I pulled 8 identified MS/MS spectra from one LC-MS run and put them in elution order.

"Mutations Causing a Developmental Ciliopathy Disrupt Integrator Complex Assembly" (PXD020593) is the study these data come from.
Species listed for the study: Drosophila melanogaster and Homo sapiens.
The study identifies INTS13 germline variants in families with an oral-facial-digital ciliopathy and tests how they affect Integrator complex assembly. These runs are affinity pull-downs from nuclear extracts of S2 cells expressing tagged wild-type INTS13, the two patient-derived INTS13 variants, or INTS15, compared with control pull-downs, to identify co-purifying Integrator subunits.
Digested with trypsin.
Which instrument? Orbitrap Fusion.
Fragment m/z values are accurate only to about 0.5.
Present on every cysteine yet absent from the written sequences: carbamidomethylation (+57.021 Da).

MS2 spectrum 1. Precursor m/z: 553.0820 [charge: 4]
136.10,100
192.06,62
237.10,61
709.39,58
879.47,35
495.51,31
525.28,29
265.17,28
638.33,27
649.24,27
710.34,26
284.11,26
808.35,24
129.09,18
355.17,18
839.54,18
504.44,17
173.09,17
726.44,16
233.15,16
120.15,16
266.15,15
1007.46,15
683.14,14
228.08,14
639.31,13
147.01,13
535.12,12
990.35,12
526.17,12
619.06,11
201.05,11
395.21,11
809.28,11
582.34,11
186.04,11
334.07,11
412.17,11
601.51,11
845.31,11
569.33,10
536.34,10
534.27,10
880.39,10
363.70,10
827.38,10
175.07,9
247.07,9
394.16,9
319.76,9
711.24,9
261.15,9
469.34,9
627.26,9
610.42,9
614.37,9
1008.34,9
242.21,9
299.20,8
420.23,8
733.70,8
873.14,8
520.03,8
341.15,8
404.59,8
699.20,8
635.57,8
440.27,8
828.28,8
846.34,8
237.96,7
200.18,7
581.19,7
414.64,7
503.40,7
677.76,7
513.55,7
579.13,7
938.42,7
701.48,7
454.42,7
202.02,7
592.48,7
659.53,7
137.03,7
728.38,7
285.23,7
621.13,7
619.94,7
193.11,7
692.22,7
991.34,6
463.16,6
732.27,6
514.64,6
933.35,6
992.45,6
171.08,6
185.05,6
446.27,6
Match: YTSLGKLQVLVQAVALLQHK [confident, 99%]
Backbone bonds with an ion: 12 of 19
Protein: Integrator complex subunit 1 (IntS1, Q9W1C5)
Protein's organism: Drosophila melanogaster
Neutral mass: 2208.299 Da
Order taken from the database: Y1-L4, G5-Q8, L10-V11
Peak annotations: {"129.09": "y1-18", "136.10": "Imm-Y", "147.01": "y1", "237.10": "a2", "247.07": "b2-18", "284.11": "y2", "319.76": "y5^2+", "334.07": "b3-18", "355.17": "y6^2+", "394.16": "y3-18", "412.17": "y3", "446.27": "b8^2+", "504.44": "y9^2+", "525.28": "y4", "526.17": "y4 M+1", "610.42": "y11^2+", "638.33": "y5", "639.31": "y5 M+1", "701.48": "b13^2+", "709.39": "y6", "710.34": "y6 M+1", "808.35": "y7", "809.28": "y7 M+1", "873.14": "y16^2+", "879.47": "y8", "880.39": "y8 M+1", "1007.46": "y9", "1008.34": "y9 M+1"}

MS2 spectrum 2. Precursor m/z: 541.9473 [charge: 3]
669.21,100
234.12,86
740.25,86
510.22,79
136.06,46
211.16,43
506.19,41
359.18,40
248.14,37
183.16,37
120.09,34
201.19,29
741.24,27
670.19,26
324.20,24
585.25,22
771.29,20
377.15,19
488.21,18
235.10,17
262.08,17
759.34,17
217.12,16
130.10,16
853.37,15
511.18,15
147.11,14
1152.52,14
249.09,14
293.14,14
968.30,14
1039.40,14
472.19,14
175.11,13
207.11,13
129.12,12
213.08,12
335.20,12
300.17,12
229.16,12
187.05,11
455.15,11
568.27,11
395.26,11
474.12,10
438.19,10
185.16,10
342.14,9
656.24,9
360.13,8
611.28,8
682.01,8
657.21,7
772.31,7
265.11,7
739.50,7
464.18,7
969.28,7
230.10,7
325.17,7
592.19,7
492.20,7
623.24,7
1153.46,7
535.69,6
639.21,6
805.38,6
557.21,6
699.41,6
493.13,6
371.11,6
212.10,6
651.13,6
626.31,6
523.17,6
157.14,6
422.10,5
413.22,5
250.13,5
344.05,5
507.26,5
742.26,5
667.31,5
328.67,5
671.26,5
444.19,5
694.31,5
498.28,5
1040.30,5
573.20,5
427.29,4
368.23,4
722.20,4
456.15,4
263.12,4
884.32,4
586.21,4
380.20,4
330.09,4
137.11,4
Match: NFPLLADLAYEETK [confident, 99%]
Backbone bonds with an ion: 12 of 13
Protein: Integrator complex subunit 5 (omd, Q9VFS6)
Protein's organism: Drosophila melanogaster
Neutral mass: 1622.820 Da
Order taken from the database: N1-F2
Peak annotations: {"120.09": "Imm-F", "129.12": "y1-18", "130.10": "y1-17", "136.06": "Imm-Y", "147.11": "y1", "234.12": "a2", "248.14": "y2", "262.08": "b2", "293.14": "b5^2+", "335.20": "y5^2+", "342.14": "b3-17", "359.18": "b3", "377.15": "y3", "427.29": "y7^2+", "444.19": "a4", "455.15": "b4-17", "456.15": "b4-17 M+1", "472.19": "b4", "488.21": "y4-18", "506.19": "y4", "507.26": "y4 M+1", "585.25": "b5", "586.21": "b5 M+1", "656.24": "b6", "669.21": "y5", "670.19": "y5 M+1", "682.01": "y12^2+", "739.50": "b13^2+", "740.25": "y6", "741.24": "y6 M+1", "771.29": "b7", "772.31": "b7 M+1", "853.37": "y7", "968.30": "y8", "969.28": "y8 M+1", "1039.40": "y9", "1040.30": "y9 M+1", "1152.52": "y10", "1153.46": "y10 M+1"}

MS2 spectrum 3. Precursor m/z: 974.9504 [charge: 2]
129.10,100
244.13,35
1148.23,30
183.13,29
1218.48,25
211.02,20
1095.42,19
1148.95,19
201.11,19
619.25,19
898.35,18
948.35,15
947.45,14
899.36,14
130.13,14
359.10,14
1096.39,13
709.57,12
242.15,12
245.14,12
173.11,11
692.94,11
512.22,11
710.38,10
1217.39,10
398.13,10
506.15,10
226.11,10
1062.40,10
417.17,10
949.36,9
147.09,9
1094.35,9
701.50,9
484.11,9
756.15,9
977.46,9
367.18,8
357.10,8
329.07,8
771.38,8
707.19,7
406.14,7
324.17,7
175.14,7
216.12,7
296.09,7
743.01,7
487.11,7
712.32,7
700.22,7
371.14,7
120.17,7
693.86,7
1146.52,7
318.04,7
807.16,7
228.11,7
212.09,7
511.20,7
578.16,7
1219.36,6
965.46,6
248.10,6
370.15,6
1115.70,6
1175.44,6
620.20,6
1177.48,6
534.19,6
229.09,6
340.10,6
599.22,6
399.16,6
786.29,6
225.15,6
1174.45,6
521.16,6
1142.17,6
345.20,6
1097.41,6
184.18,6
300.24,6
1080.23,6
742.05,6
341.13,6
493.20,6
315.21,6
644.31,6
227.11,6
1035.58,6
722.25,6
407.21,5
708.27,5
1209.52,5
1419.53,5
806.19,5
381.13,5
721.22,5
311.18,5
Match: DFNELIAQMMHPYPDK [fairly confident, 90%]
Backbone bonds with an ion: 6 of 15
Protein: Wee1-like protein kinase (Wee1, P54350)
Protein's organism: Drosophila melanogaster
Neutral mass: 1947.886 Da
Order taken from the database: D1-E4, Q8-M9, H11-D15
Peak annotations: {"120.17": "Imm-F", "129.10": "y1-18", "147.09": "y1", "244.13": "y2-18", "359.10": "y3 or b3-18", "506.15": "b4", "619.25": "y5 or b5", "756.15": "y6", "786.29": "b7-17", "1062.40": "b9", "1146.52": "y9", "1175.44": "b10-18", "1217.39": "y10"}

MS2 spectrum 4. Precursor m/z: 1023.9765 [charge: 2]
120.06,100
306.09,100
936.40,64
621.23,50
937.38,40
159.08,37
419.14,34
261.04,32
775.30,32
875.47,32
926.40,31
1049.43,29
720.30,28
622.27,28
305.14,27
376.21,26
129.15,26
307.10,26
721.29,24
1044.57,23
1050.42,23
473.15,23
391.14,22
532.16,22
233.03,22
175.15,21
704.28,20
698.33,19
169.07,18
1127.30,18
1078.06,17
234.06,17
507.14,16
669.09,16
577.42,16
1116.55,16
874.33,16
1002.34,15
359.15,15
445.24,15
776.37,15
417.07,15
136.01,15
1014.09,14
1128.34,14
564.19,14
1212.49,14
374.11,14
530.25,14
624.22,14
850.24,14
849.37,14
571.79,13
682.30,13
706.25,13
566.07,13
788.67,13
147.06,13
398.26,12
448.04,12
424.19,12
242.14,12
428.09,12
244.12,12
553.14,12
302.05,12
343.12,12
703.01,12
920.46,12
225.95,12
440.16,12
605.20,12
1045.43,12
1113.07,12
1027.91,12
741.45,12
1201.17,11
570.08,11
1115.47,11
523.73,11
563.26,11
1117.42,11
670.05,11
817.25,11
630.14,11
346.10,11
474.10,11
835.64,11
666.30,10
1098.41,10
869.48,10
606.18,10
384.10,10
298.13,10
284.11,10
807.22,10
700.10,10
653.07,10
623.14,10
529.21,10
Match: SAFIWDDYISEVGGMAASK [confident, 99%]
Backbone bonds with an ion: 14 of 18
Protein: Tumor-supressor protein (l(3)mbt, O76931)
Protein's organism: Drosophila melanogaster
Neutral mass: 2045.938 Da
Order taken from the database: S1-F3, E11-V12
Peak annotations: {"120.06": "Imm-F", "136.01": "Imm-Y", "147.06": "y1", "159.08": "Imm-W", "234.06": "y2", "305.14": "y3", "306.09": "b3", "359.15": "y4-17", "376.21": "y4", "391.14": "a4", "419.14": "b4", "507.14": "y5", "564.19": "y6", "605.20": "b5", "621.23": "y7", "720.30": "b6 or y8", "817.25": "b7-18", "849.37": "y9", "936.40": "y10", "937.38": "y10 M+1", "1049.43": "y11", "1050.42": "y11 M+1", "1212.49": "y12"}

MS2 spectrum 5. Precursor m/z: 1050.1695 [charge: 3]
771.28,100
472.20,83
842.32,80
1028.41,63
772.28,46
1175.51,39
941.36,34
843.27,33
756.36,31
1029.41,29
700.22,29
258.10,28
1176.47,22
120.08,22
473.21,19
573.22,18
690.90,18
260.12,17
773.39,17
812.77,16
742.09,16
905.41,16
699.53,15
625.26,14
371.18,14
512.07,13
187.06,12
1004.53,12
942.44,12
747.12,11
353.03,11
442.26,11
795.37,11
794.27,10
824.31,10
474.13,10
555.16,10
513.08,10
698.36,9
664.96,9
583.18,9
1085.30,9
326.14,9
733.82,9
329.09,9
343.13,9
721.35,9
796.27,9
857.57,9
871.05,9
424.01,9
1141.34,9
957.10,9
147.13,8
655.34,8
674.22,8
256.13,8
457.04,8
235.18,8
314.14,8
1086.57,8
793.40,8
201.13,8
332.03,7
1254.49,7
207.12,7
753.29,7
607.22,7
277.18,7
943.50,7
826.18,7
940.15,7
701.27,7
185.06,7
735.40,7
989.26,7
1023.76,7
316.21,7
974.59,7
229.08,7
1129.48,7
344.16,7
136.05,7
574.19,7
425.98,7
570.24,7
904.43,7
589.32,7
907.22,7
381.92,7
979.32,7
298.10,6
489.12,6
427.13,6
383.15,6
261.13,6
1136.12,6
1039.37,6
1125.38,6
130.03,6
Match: GEAIAMQSHCPTDIIDSFFSVAPTTPDLK [confident, 99%]
Backbone bonds with an ion: 17 of 28
Protein: RE52507p (Incenp, Q8IGP7)
Protein's organism: Drosophila melanogaster
Neutral mass: 3147.487 Da
Order taken from the database: G1-E2, M6-C10, P11-D13, D16-F18, P26-D27
Peak annotations: {"120.08": "Imm-F", "130.03": "y1-17", "147.13": "y1", "187.06": "b2", "258.10": "b3", "260.12": "y2", "343.13": "a4", "353.03": "b4-18", "371.18": "b4", "442.26": "b5", "472.20": "y4", "473.21": "y4 M+1", "555.16": "b6-18 or y5-18", "573.22": "y5 or b6", "674.22": "y6", "700.22": "b13^2+", "753.29": "y7-18", "756.36": "b14^2+", "771.28": "y7", "772.28": "y7 M+1", "812.77": "b15^2+", "842.32": "y8", "843.27": "y8 M+1", "907.22": "b9-18", "941.36": "y9", "942.44": "y9 M+1", "1028.41": "y10", "1029.41": "y10 M+1", "1085.30": "b10", "1175.51": "y11", "1176.47": "y11 M+1"}

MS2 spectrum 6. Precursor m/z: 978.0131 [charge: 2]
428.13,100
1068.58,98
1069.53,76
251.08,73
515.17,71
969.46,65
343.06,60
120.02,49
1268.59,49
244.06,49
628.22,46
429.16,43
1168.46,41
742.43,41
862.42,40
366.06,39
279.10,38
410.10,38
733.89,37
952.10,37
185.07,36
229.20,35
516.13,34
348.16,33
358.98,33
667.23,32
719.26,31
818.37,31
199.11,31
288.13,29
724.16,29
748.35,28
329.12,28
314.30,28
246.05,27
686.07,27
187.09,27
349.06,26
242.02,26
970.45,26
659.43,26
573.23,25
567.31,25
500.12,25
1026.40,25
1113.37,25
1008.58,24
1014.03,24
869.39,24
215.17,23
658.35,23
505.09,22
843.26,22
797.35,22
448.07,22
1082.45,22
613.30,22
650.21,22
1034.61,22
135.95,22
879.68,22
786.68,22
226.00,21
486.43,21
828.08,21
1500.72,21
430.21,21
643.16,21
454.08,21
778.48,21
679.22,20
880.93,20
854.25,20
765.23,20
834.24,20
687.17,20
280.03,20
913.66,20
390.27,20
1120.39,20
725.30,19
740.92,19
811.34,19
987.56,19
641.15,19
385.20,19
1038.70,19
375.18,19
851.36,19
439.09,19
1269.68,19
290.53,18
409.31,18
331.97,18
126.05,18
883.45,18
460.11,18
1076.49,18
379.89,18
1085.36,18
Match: MFSASYTVVDILLSPSPK [confident, 99%]
Backbone bonds with an ion: 9 of 17
Protein: FI22004p1 (cg7879, Q9W0D6)
Protein's organism: Drosophila melanogaster
Neutral mass: 1954.012 Da
Order taken from the database: M1-F2, A4-Y6, T7-V8, D10-L12, P15-S16, P17-K18
Peak annotations: {"120.02": "Imm-F", "135.95": "Imm-Y", "226.00": "y2-18", "244.06": "y2", "251.08": "a2", "279.10": "b2", "366.06": "b3", "428.13": "y4", "515.17": "y5", "628.22": "y6", "687.17": "b6", "969.46": "y9", "970.45": "y9 M+1", "1068.58": "y10", "1069.53": "y10 M+1", "1268.59": "y12", "1269.68": "y12 M+1", "1500.72": "y14-18"}

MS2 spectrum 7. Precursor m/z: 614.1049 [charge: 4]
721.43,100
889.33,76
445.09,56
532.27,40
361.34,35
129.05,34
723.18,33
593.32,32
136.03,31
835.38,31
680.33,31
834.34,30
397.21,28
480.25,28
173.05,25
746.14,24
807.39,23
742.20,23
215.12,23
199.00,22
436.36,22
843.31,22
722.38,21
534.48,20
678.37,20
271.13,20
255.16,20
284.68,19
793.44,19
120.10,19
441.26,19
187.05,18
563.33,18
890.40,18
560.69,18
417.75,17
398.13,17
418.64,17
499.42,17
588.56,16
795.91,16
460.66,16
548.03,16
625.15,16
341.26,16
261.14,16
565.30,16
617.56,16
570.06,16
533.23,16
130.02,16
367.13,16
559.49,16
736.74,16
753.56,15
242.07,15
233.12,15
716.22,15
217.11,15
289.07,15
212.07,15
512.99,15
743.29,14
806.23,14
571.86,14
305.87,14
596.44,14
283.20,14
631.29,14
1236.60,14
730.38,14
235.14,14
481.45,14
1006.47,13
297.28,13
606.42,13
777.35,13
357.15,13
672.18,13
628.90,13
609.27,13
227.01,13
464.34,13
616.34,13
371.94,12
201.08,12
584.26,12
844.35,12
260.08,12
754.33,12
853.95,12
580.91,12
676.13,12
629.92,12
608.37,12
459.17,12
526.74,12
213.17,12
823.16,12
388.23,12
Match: RPLILQLINGVTEYGEFLHIK [confident, 99%]
Backbone bonds with an ion: 10 of 20
Protein: Dynamin (shi, P27619)
Protein's organism: Drosophila melanogaster
Neutral mass: 2452.390 Da
Order taken from the database: R1-L3, I8-V11, T12-E13, G15-L18, I20-K21
Peak annotations: {"120.10": "Imm-F", "129.05": "a1 or y1-18", "136.03": "Imm-Y", "242.07": "y2-18", "260.08": "y2", "297.28": "b5^2+", "361.34": "b6^2+", "367.13": "b3", "397.21": "y3", "417.75": "b7^2+", "480.25": "b4", "565.30": "a5", "593.32": "b5", "609.27": "b11^2+", "721.43": "b6", "722.38": "b6 M+1", "834.34": "b15^2+ or b7", "843.31": "y7", "844.35": "y7 M+1", "1006.47": "y8", "1236.60": "y10"}

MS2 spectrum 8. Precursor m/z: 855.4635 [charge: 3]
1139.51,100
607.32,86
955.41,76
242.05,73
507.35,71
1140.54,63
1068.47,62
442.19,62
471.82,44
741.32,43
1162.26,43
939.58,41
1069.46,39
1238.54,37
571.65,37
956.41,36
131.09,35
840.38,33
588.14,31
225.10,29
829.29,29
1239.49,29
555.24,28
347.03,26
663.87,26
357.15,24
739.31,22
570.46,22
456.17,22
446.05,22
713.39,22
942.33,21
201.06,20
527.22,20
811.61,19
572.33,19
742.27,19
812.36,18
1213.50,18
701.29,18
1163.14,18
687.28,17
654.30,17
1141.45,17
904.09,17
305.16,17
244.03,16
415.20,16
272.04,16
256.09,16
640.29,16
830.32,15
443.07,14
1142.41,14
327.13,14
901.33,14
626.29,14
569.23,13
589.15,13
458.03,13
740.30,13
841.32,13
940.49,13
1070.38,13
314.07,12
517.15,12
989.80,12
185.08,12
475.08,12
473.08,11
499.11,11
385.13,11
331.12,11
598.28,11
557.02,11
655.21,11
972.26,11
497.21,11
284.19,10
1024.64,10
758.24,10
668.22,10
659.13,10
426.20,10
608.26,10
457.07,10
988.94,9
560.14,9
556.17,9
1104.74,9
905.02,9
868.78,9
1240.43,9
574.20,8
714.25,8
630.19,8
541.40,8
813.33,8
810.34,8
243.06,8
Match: IQDCAVAALAEALVALDVSVIHSAK [confident, 99%]
Backbone bonds with an ion: 20 of 24
Protein: Telomere-associated protein RIF1 (Rif1, Q9XZ34)
Protein's organism: Drosophila melanogaster
Neutral mass: 2563.369 Da
Order taken from the database: I1-Q2, E11-A12, S23-K25
Peak annotations: {"201.06": "y2-17", "242.05": "b2", "305.16": "y3", "357.15": "b3", "442.19": "y4", "443.07": "y4 M+1", "471.82": "b9^2+", "499.11": "b4-18", "507.35": "b10^2+", "517.15": "b4", "555.24": "y5", "556.17": "y5 M+1", "560.14": "a5", "588.14": "b5", "589.15": "b5 M+1", "607.32": "b12^2+", "654.30": "y6", "663.87": "b13^2+", "687.28": "b6", "713.39": "b14^2+", "741.32": "y7", "742.27": "y7 M+1", "758.24": "b7", "829.29": "b8", "830.32": "b8 M+1", "840.38": "y8", "841.32": "y8 M+1", "904.09": "y18^2+", "939.58": "y19^2+", "942.33": "b9", "955.41": "y9", "956.41": "y9 M+1", "988.94": "y20^2+", "1024.64": "y21^2+", "1068.47": "y10", "1069.46": "y10 M+1", "1104.74": "y22^2+", "1139.51": "y11", "1140.54": "y11 M+1", "1162.26": "y23^2+", "1213.50": "b12", "1238.54": "y12", "1239.49": "y12 M+1"}